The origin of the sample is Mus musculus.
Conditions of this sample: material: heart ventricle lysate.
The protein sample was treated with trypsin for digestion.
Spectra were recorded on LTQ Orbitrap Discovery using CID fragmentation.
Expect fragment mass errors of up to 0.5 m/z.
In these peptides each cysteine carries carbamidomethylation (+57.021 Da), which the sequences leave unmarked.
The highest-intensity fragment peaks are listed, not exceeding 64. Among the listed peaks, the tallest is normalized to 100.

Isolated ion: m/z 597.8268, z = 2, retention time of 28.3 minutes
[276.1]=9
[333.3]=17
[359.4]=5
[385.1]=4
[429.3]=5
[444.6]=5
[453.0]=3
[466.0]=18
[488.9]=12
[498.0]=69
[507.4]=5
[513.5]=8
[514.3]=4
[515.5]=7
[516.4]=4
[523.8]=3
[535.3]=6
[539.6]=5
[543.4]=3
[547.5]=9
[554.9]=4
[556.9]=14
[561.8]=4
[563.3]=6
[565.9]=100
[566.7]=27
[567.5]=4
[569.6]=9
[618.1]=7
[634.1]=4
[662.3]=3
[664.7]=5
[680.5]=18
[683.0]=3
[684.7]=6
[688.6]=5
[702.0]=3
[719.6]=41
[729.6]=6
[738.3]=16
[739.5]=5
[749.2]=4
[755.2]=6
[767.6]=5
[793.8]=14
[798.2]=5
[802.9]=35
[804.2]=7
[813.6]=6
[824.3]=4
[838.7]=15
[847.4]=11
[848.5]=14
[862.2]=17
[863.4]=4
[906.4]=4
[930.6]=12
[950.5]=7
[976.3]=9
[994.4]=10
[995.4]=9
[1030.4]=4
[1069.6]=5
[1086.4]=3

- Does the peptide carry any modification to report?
  Yes, it has oxidation on M3.

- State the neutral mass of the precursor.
  1193.639 Da, the result of (m/z minus 1.00728) times 2.

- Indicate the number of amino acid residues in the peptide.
  Length: 11 residues.

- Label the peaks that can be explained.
  y3 +SVK: 333.3
y7: 719.6
y8 +K: 847.4
y9 +M(+15.99): 994.4
y9^2+: 498.0
y10^2+ +V: 547.5
b6: 634.1
b8 +LD: 862.2
y5-H2O: 543.4
y9-H2O^2+: 488.9
b10-H2O: 1030.4
b8 iso1: 863.4

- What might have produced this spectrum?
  {"TVM(+15.99)KTGLDSVK": "very high, 99%"}

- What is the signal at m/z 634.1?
  The peak at m/z 634.1 is b6: the first 6 residues (TVMKTG), charge 1+.

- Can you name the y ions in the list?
  y3, y7, y8, y9 and y10.